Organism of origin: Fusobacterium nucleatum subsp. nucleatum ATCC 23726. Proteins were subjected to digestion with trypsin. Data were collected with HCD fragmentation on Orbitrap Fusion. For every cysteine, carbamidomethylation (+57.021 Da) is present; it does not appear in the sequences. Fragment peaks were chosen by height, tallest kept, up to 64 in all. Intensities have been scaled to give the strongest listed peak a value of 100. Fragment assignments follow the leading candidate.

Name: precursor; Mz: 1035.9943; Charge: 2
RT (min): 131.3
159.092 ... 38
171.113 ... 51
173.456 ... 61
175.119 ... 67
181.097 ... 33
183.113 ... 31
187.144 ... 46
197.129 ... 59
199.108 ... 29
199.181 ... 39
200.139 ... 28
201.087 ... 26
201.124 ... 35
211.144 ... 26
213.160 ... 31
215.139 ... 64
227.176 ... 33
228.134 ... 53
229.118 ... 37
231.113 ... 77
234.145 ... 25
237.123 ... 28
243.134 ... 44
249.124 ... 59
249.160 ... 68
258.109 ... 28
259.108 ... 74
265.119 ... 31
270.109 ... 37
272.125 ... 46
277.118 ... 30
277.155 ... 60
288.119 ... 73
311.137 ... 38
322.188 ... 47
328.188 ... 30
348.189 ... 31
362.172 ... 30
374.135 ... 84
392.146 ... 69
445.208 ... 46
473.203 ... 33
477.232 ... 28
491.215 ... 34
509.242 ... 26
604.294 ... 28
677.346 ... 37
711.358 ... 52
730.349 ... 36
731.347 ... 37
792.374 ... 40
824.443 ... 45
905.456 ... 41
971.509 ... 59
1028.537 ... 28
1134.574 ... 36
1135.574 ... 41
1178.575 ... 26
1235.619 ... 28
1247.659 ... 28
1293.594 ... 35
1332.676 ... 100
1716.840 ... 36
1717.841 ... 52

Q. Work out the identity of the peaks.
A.
159.092,immonium W
187.144,a2
197.129,b2-H2O
215.139,b2
234.145,y2
348.189,y3
477.232,y4
677.346,y6
792.374,y7
905.456,y8
1178.575,y10
1293.594,y11

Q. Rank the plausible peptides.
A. ITADTYLDSWLDSLENSK [99%]